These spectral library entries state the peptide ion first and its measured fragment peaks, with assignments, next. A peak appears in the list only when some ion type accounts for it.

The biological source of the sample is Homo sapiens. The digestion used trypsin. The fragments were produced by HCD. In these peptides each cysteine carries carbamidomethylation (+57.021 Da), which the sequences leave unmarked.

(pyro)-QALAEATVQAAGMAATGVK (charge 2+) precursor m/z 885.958
101.07 18 immonium Q
129.10 65 y1-H2O
130.09 29 y1-NH3
147.11 56 y1
201.09 92 AE internal
201.12 18 TV internal
229.15 69 y2-NH3
272.13 29 AEA internal
296.16 96 b3
303.21 27 y3
314.17 36 LAE internal
339.20 30 a4
367.20 100 b4
404.25 17 y4
475.29 17 y5
496.24 99 b5
546.33 16 y6
567.28 38 b6
650.31 74 b7-H2O
677.37 32 y7
734.39 65 y8
749.38 37 b8-H2O
805.43 68 y9
876.46 85 y10
949.48 33 b10-NH3
966.48 16 b10
987.51 53 y11-NH3
1004.52 90 y11
1103.58 48 y12
1204.64 62 y13
1275.66 43 y14
Posterior probability: 99%